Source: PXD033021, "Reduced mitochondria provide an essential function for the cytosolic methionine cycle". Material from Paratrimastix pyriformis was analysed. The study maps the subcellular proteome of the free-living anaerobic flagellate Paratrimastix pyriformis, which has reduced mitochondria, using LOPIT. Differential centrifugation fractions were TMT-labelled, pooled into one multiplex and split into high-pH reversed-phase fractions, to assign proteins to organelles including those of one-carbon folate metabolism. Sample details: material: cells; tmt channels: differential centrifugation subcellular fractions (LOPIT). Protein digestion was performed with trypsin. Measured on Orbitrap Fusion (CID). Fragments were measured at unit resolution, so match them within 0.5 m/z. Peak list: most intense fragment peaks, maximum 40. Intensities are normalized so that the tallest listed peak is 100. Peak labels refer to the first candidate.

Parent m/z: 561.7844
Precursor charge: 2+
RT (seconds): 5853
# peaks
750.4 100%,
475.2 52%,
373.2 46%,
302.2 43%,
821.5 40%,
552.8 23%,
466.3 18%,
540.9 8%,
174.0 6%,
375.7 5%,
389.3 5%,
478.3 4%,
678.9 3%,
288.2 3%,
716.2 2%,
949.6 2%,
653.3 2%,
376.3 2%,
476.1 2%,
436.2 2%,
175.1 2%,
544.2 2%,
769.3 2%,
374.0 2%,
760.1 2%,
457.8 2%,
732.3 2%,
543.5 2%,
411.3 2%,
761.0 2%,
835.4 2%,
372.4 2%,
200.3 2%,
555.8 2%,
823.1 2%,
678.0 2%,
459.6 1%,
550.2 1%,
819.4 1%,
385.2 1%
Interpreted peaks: 175.1 y1 +R, 288.2 y2 +L, 389.3 y3 +T, 653.3 y5 +TY, 750.4 y6 +P, 375.7 y6++, 821.5 y7 +A, 949.6 y8 +Q, 475.2 y8++, 174.0 b1 +(+42.01)-M, 302.2 b2 +Q, 373.2 b3 +A, 835.4 b7, 466.3 y8-H2O++, 716.2 b6-H2O, 552.8 prec-H2O++
Candidates, best first:
- (+42.01)-MQAPTYTLR 0.99
Modifications: acetylation on the N-terminus; Monoisotopic mass: 1121.5539 Da; Protein match: Threonine synthase (PAPYR_2661, A0ABQ8UNS8); Location: 1-9; Taxon: Paratrimastix pyriformis; Precursor neutral mass: 1121.554 Da; Stretches of unproven order: T5-Y6